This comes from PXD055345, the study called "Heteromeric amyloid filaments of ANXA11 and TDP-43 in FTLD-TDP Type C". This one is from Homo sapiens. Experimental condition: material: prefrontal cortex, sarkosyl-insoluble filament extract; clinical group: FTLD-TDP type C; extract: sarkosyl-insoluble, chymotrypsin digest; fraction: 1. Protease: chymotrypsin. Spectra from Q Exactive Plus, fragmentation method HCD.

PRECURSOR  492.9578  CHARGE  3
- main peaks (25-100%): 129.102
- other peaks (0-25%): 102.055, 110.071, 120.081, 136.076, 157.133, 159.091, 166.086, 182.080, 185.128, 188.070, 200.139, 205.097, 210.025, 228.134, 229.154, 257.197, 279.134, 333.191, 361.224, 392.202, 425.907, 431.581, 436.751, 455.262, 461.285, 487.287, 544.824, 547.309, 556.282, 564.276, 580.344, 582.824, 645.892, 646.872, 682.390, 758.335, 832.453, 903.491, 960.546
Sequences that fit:
1) LAKAKEDFLKKW (prob. 99%)
Modified residues: none
Precursor error: +1.0 ppm
Bonds covered: 9 of 11
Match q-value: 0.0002
Precursor neutral mass: 1475.852 Da
Ions assigned:
205.097 y1
333.191 y2
461.285 y3
361.224 y5++
547.309 y8++
582.824 y9++
646.872 y10++
431.581 y10+++
682.390 y11++
455.262 y11+++
185.128 b2
903.491 b8
157.133 a2
487.287 precursor-NH3+++
102.055 imm E
120.081 imm F
159.091 imm W